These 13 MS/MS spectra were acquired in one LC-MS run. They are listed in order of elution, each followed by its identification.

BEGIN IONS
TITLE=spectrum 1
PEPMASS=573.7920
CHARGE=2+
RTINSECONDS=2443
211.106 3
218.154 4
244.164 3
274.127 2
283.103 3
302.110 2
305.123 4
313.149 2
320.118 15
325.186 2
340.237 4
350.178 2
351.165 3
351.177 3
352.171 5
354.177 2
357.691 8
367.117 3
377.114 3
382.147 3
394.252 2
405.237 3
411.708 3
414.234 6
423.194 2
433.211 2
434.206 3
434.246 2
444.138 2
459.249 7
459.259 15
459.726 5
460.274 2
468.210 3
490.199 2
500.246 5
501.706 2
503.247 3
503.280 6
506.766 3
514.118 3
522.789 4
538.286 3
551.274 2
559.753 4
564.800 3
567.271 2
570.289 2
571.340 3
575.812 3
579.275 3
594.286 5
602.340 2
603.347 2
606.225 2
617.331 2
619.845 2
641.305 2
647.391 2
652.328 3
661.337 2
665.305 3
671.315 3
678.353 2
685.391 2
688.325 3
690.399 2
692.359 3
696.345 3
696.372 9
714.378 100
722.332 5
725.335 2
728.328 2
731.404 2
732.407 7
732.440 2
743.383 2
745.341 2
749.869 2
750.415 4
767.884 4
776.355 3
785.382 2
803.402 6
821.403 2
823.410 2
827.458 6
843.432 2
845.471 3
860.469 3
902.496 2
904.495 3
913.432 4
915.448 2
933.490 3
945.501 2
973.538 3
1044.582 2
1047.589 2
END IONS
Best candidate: GDFLPGTPNTK
Confidence: secure
Modifications: none | Elemental formula: C51H79N13O17 | Share of listed intensity explained: 41% | Bonds covered: 5 of 10
Interpreted peaks:
| m/z | ion |
|---|---|
| 302.110 | b3-H2O+ |
| 313.149 | TPN internal |
| 320.118 | b3+ |
| 357.691 | y7++ |
| 405.237 | y8-H2O++ |
| 414.234 | y8++ |
| 433.211 | b4+ |
| 459.259 | y4+ |
| 617.331 | y6+ |
| 688.325 | b7+ |
| 696.372 | y7-H2O+ |
| 714.378 | y7+ |
| 785.382 | b8+ |
| 827.458 | y8+ |

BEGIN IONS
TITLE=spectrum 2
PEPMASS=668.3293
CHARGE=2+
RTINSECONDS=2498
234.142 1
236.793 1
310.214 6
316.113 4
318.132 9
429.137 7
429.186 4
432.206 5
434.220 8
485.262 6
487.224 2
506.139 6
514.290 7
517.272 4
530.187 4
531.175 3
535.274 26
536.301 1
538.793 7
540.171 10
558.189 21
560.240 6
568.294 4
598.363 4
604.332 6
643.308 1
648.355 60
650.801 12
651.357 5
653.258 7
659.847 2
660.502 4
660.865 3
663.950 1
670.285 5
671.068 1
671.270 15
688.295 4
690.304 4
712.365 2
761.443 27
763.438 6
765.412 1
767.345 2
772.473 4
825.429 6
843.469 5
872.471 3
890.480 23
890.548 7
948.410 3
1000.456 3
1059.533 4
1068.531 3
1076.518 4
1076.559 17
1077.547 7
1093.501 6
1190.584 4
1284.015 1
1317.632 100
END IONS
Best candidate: QMGEEIITDTAK
Confidence: secure
Modifications: none | Elemental formula: C55H94N14O22S | Share of listed intensity explained: 45% | Bonds covered: 6 of 11
Interpreted peaks:
| m/z | ion |
|---|---|
| 316.113 | GEE internal |
| 429.137 | b4-NH3+ |
| 434.220 | y4+ |
| 485.262 | EEII internal |
| 517.272 | y5-H2O+ |
| 535.274 | y5+ |
| 558.189 | b5-NH3+ |
| 648.355 | y6+ |
| 670.285 | b6-H2O+ |
| 671.270 | b6-NH3+ |
| 688.295 | b6+ |
| 761.443 | y7+ |
| 872.471 | y8-H2O+ |
| 890.480 | y8+ |
| 1059.533 | y10-NH3+ |
| 1076.559 | y10+ |
| 1190.584 | y11-NH3+ |

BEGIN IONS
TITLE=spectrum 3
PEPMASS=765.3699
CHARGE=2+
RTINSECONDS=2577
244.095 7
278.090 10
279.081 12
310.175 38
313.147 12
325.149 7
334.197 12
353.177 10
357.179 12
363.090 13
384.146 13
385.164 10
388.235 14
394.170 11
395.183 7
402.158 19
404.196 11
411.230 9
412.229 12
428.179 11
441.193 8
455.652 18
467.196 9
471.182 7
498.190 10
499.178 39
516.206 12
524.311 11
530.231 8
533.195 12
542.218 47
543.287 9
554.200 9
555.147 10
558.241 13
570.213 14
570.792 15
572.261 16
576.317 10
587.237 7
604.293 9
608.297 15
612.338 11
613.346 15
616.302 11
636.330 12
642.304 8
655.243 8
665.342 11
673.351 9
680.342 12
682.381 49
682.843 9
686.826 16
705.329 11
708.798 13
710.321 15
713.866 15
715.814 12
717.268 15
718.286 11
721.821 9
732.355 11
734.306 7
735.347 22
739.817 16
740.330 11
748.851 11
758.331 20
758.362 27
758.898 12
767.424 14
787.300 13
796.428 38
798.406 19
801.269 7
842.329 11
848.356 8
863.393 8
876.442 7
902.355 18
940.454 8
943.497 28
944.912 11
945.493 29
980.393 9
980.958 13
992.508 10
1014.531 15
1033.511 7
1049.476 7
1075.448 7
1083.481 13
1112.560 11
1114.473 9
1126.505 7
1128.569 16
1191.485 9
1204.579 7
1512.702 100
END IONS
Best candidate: ASENNAFNASITYK
Confidence: secure
Modifications: none | Elemental formula: C66H100N18O24 | Share of listed intensity explained: 26% | Bonds covered: 8 of 13
Interpreted peaks:
| m/z | ion |
|---|---|
| 310.175 | y2+ |
| 384.146 | b4-H2O+ |
| 402.158 | b4+ |
| 404.196 | AFNA internal |
| 411.230 | y3+ |
| 498.190 | b5-H2O+ |
| 499.178 | b5-NH3+ |
| 516.206 | b5+ |
| 524.311 | y4+ |
| 570.213 | b6-NH3+ |
| 587.237 | b6+ |
| 665.342 | y6-NH3+ |
| 682.381 | y6+ |
| 734.306 | b7+ |
| 796.428 | y7+ |
| 848.356 | b8+ |
| 902.355 | b9-NH3+ |
| 943.497 | y8+ |
| 1014.531 | y9+ |
| 1128.569 | y10+ |

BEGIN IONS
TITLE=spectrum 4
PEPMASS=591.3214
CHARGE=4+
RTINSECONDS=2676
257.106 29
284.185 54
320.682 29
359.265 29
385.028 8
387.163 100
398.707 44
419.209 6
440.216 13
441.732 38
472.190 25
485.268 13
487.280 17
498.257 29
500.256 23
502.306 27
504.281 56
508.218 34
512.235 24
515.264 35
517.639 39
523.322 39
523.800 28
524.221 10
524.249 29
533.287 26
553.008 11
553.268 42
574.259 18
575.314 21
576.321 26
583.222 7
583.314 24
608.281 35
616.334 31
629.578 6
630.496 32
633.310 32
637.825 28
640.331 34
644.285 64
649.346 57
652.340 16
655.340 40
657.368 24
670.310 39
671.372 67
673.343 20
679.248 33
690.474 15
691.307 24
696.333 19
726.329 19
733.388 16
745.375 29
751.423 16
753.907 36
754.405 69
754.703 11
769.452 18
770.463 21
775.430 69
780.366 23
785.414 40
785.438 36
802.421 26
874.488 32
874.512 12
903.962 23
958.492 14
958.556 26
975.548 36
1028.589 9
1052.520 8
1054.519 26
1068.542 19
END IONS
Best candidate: IVEKSNNAPISYATVSLKENGK
Confidence: probable
Modifications: none | Elemental formula: C103H172N28O35 | Share of listed intensity explained: 15% | Bonds covered: 7 of 21
Interpreted peaks:
| m/z | ion |
|---|---|
| 523.800 | y10++ |
| 575.314 | y5+ |
| 640.331 | y12-NH3++ |
| 671.372 | b6+ |
| 753.907 | y14++ |
| 775.430 | y7+ |
| 785.414 | b7+ |
| 975.548 | y9+ |

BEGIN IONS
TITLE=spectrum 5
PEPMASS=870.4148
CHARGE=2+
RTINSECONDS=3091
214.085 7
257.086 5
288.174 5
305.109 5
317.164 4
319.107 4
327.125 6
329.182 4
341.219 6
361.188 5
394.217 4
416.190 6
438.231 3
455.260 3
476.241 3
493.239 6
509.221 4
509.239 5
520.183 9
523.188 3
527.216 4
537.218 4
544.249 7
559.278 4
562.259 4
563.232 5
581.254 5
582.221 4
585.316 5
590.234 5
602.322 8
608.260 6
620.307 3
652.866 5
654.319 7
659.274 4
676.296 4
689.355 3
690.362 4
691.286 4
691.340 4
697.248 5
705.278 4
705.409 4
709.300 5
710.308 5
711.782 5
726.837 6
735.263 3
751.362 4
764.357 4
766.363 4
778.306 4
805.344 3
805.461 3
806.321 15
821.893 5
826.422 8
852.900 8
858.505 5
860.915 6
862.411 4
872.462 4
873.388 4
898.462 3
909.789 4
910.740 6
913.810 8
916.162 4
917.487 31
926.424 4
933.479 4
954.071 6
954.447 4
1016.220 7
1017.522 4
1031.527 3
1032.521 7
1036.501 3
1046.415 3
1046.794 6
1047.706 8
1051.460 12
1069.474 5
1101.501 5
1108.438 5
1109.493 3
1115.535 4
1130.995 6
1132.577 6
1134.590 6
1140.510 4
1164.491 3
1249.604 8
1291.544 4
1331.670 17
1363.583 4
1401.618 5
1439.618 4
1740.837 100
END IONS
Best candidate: FM(ox)NGAATNPDFNVVAR
Confidence: probable
Modifications: oxidation on M2 | Elemental formula: C75H114N22O24S | Share of listed intensity explained: 20% | Bonds covered: 6 of 15
Interpreted peaks:
| m/z | ion |
|---|---|
| 509.221 | a5+ |
| 520.183 | b5-NH3+ |
| 537.218 | b5+ |
| 590.234 | b6-H2O+ |
| 608.260 | b6+ |
| 691.286 | b7-H2O+ |
| 705.409 | y6+ |
| 709.300 | b7+ |
| 805.344 | b8-H2O+ |
| 806.321 | b8-NH3+ |
| 917.487 | y8+ |
| 1031.527 | y9+ |
| 1115.535 | y10-NH3+ |
| 1132.577 | y10+ |
| 1164.491 | b11-H2O+ |
| 1331.670 | y13+ |

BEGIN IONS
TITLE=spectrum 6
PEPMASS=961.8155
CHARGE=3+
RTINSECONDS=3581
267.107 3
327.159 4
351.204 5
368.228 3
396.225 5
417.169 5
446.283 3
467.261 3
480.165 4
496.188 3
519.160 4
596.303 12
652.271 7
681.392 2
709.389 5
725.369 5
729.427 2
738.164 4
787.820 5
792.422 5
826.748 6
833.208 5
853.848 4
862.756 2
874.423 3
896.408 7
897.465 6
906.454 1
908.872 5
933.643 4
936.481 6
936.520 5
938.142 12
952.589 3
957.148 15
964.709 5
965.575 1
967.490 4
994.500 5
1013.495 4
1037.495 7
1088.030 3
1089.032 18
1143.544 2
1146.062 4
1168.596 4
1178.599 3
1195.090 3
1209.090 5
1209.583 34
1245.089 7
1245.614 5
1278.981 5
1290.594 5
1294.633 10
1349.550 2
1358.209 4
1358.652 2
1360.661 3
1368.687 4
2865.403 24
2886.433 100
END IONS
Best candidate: APNLAELTSNGVHEGTNRYEIGNADLK
Confidence: probable
Modifications: none | Elemental formula: C122H195N37O44 | Share of listed intensity explained: 14% | Bonds covered: 7 of 26
Interpreted peaks:
| m/z | ion |
|---|---|
| 368.228 | a4+ |
| 396.225 | b4+ |
| 467.261 | b5+ |
| 596.303 | b6+ |
| 681.392 | a7+ |
| 709.389 | b7+ |
| 792.422 | b8-H2O+ |
| 897.465 | b9+ |
| 994.500 | b10-NH3+ |
| 1037.495 | y19++ |
| 1088.030 | y20++ |
| 1178.599 | y10+ |
| 1209.090 | y22++ |
| 1360.661 | b26-NH3++ |

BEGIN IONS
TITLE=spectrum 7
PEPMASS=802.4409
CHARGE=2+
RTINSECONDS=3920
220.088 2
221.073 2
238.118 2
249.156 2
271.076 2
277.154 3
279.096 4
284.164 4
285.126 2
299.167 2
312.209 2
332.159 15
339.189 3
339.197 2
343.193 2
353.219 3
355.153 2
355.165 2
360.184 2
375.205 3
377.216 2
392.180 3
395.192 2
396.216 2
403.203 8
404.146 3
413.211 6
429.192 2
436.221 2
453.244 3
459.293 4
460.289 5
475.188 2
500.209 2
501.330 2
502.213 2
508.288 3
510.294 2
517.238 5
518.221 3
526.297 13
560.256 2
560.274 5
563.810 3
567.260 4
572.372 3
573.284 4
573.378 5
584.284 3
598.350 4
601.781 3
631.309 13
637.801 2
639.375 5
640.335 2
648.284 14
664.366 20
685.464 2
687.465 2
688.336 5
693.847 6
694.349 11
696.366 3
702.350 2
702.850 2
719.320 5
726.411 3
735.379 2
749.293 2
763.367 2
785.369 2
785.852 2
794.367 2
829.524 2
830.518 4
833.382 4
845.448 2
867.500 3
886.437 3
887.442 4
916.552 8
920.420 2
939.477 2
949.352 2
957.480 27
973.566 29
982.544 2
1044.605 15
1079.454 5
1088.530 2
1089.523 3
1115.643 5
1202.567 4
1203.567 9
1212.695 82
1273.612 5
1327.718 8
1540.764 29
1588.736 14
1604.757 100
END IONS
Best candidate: IYDPAAGSGSLLLQAK
Confidence: secure
Modifications: none | Elemental formula: C72H118N18O23 | Share of listed intensity explained: 32% | Bonds covered: 10 of 15
Interpreted peaks:
| m/z | ion |
|---|---|
| 249.156 | a2+ |
| 277.154 | b2+ |
| 355.165 | DPAA internal |
| 392.180 | b3+ |
| 459.293 | y4+ |
| 560.274 | b5+ |
| 572.372 | y5+ |
| 631.309 | b6+ |
| 664.366 | y14++ |
| 685.464 | y6+ |
| 688.336 | b7+ |
| 829.524 | y8+ |
| 916.552 | y9+ |
| 973.566 | y10+ |
| 1044.605 | y11+ |
| 1115.643 | y12+ |
| 1212.695 | y13+ |
| 1327.718 | y14+ |
Probable co-eluting peptide: AM(ox)LANMAC(cam)SLIEHK [z=2] - b4+ 403.203, y4+ 526.297, b6+ 648.284, b7+ 719.320, y6+ 726.411, y8+ 957.480, y9+ 1088.530, y10+ 1202.567, y11+ 1273.612

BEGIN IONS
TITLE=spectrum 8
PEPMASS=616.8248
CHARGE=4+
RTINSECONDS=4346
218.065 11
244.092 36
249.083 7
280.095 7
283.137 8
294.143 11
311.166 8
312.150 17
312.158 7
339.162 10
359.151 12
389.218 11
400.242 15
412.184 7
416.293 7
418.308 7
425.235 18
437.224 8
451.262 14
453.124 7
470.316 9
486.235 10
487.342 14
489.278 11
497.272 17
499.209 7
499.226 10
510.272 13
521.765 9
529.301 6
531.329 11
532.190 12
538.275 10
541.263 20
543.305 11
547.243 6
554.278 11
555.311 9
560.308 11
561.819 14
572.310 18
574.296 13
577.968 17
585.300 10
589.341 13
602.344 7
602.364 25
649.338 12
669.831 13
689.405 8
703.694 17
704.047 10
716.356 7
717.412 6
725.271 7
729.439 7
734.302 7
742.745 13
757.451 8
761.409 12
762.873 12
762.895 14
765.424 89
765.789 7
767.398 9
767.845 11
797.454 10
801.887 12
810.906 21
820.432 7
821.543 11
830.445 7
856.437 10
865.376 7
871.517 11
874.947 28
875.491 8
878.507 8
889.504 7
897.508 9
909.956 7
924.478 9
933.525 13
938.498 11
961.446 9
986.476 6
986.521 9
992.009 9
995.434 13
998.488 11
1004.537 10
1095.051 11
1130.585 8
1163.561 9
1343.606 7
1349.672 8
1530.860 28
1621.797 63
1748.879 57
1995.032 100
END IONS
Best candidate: ENLLFVKPNATDEDLYDALKR
Confidence: secure
Modifications: none | Elemental formula: C110H174N28O36 | Share of listed intensity explained: 34% | Bonds covered: 12 of 20
Interpreted peaks:
| m/z | ion |
|---|---|
| 244.092 | b2+ |
| 283.137 | PNA internal |
| 339.162 | b3-H2O+ |
| 416.293 | y3+ |
| 470.316 | y4-NH3+ |
| 487.342 | y4+ |
| 497.272 | y8++ |
| 555.311 | b10-NH3++ |
| 602.364 | y5+ |
| 669.831 | y11++ |
| 765.424 | y6+ |
| 801.887 | y14-H2O++ |
| 810.906 | y14++ |
| 874.947 | y15++ |
| 878.507 | y7+ |
| 924.478 | y16++ |
| 1748.879 | y15+ |
| 1995.032 | y17+ |

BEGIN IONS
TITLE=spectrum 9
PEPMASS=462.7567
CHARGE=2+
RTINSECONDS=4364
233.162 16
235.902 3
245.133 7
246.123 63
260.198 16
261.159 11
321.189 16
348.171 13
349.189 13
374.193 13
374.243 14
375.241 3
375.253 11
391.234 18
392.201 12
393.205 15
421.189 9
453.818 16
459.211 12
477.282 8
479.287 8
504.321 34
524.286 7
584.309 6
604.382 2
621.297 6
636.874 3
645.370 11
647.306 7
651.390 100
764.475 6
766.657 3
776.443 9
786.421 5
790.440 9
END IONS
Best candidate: C(cam)IFLMLK
Confidence: secure
Modifications: carbamidomethylation on C1 | Elemental formula: C43H73N9O9S2 | Share of listed intensity explained: 59% | Bonds covered: 5 of 6
Interpreted peaks:
| m/z | ion |
|---|---|
| 245.133 | LM internal |
| 246.123 | a2+ |
| 260.198 | y2+ |
| 261.159 | IF internal |
| 374.243 | IFL internal |
| 391.234 | y3+ |
| 392.201 | FLM internal |
| 421.189 | b3+ |
| 504.321 | y4+ |
| 647.306 | b5-H2O+ |
| 651.390 | y5+ |
| 764.475 | y6+ |

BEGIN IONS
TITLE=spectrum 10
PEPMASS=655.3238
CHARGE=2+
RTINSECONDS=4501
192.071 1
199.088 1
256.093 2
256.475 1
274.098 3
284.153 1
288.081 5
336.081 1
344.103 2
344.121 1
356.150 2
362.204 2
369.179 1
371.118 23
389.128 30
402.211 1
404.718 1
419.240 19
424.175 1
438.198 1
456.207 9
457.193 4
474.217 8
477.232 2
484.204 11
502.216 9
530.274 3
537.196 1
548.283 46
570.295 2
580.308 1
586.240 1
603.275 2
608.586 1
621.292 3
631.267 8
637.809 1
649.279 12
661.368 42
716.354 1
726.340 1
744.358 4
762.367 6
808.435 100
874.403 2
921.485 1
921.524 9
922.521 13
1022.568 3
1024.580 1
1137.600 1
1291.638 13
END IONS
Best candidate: DGDTIFIEPFR
Confidence: secure
Modifications: none | Elemental formula: C60H88N14O19 | Share of listed intensity explained: 82% | Bonds covered: 7 of 10
Interpreted peaks:
| m/z | ion |
|---|---|
| 288.081 | b3+ |
| 371.118 | b4-H2O+ |
| 389.128 | b4+ |
| 402.211 | y3-NH3+ |
| 404.718 | y6++ |
| 419.240 | y3+ |
| 474.217 | a5+ |
| 477.232 | DTIF internal |
| 484.204 | b5-H2O+ |
| 502.216 | b5+ |
| 530.274 | y4-H2O+ |
| 548.283 | y4+ |
| 621.292 | a6+ |
| 631.267 | b6-H2O+ |
| 649.279 | b6+ |
| 661.368 | y5+ |
| 744.358 | b7-H2O+ |
| 762.367 | b7+ |
| 808.435 | y6+ |
| 921.524 | y7+ |
| 1022.568 | y8+ |
| 1137.600 | y9+ |

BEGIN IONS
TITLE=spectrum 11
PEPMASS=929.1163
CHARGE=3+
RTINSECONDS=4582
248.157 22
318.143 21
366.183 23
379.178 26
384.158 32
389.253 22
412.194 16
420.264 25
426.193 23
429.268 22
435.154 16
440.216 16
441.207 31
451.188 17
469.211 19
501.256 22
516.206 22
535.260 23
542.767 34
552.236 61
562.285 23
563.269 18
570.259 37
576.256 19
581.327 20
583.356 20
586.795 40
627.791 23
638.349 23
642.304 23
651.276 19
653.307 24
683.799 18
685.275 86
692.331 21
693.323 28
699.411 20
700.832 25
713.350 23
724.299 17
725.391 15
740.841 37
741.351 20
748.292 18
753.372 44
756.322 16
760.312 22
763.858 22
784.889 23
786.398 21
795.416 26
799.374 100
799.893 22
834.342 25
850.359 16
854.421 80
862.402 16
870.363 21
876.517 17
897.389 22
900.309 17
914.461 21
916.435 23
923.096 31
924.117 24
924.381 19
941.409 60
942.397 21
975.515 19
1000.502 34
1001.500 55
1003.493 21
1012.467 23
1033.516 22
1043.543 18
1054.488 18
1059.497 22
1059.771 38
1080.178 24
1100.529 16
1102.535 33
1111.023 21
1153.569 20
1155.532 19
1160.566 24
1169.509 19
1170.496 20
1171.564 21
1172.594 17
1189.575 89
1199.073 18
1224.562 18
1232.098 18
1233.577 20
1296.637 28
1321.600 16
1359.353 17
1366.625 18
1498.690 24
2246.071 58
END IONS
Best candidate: GTFYTDGQALDITNVSTFTDGYAVTK
Confidence: secure
Modifications: none | Elemental formula: C124H185N29O44 | Share of listed intensity explained: 35% | Bonds covered: 15 of 25
Interpreted peaks:
| m/z | ion |
|---|---|
| 248.157 | y2+ |
| 469.211 | b4+ |
| 501.256 | y9++ |
| 542.767 | y10-H2O++ |
| 552.236 | b5-H2O+ |
| 570.259 | b5+ |
| 581.327 | y5+ |
| 638.349 | y6+ |
| 685.275 | b6+ |
| 693.323 | y13-NH3++ |
| 724.299 | b7-H2O+ |
| 753.372 | y7+ |
| 799.893 | y15-H2O++ |
| 854.421 | y8+ |
| 870.363 | b8+ |
| 914.461 | y17-NH3++ |
| 923.096 | precursor-H2O+++ |
| 924.381 | b9-NH3+ |
| 941.409 | b9+ |
| 1001.500 | y9+ |
| 1054.488 | b10+ |
| 1102.535 | y10+ |
| 1169.509 | b11+ |
| 1171.564 | y11-H2O+ |
| 1189.575 | y11+ |
| 1232.098 | y23-NH3++ |
| 1366.625 | b13-NH3+ |

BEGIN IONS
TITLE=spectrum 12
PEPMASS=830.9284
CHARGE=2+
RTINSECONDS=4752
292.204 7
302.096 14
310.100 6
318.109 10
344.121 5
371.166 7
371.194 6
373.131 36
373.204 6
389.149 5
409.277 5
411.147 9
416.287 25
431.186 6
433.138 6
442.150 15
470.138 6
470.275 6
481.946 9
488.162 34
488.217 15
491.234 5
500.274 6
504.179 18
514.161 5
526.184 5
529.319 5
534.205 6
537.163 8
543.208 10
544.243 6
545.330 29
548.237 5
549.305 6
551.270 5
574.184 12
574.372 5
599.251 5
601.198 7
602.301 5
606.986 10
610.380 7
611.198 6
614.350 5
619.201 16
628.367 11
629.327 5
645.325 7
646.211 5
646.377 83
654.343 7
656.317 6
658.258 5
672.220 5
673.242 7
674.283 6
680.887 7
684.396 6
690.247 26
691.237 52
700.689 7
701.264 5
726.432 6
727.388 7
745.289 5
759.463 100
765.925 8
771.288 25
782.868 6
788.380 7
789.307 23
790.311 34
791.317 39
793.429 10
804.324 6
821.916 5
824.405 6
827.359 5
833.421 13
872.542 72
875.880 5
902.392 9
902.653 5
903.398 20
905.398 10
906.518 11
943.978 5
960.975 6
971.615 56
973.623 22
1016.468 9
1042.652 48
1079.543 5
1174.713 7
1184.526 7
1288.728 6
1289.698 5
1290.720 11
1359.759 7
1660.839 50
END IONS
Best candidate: DGEADMAVILTEGIVK
Confidence: secure
Modifications: none | Elemental formula: C71H121N17O26S | Share of listed intensity explained: 52% | Bonds covered: 10 of 15
Interpreted peaks:
| m/z | ion |
|---|---|
| 302.096 | b3+ |
| 318.109 | ADM internal |
| 373.131 | b4+ |
| 389.149 | ADMA internal |
| 416.287 | y4+ |
| 488.162 | b5+ |
| 545.330 | y5+ |
| 601.198 | b6-H2O+ |
| 619.201 | b6+ |
| 628.367 | y6-H2O+ |
| 646.377 | y6+ |
| 672.220 | b7-H2O+ |
| 690.247 | b7+ |
| 759.463 | y7+ |
| 771.288 | b8-H2O+ |
| 789.307 | b8+ |
| 821.916 | precursor-H2O++ |
| 872.542 | y8+ |
| 902.392 | b9+ |
| 971.615 | y9+ |
| 1042.652 | y10+ |
| 1288.728 | y12+ |
| 1359.759 | y13+ |
| 1660.839 | precursor+ |

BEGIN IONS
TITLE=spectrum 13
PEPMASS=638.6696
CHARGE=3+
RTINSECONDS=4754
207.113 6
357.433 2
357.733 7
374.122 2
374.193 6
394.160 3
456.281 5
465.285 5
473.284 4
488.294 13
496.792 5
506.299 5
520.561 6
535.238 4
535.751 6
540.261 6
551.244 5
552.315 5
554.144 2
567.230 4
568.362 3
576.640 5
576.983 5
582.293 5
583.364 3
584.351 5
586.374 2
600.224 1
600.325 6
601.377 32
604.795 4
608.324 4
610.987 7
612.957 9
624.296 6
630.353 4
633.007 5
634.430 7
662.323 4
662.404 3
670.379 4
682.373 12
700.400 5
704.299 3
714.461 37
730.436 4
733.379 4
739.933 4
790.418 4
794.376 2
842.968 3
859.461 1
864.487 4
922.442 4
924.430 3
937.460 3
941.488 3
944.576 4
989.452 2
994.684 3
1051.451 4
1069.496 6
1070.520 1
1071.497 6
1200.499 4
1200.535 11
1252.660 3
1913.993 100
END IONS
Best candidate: DANHLIEEFMLLANRK
Confidence: probable
Modifications: none | Elemental formula: C84H136N24O25S | Share of listed intensity explained: 50% | Bonds covered: 7 of 15
Interpreted peaks:
| m/z | ion |
|---|---|
| 357.733 | y6++ |
| 488.294 | y4+ |
| 496.792 | y8++ |
| 584.351 | y5-NH3+ |
| 600.325 | y15+++ |
| 601.377 | y5+ |
| 682.373 | y11++ |
| 714.461 | y6+ |
| 1069.496 | b9+ |
| 1200.535 | b10+ |
| 1913.993 | precursor+ |

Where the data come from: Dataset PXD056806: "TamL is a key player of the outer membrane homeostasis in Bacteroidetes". Sample origin: Flavobacterium johnsoniae. Sample details: medium: CYE medium. Proteins were proteolysed with trypsin. MS/MS acquired on timsTOF Pro.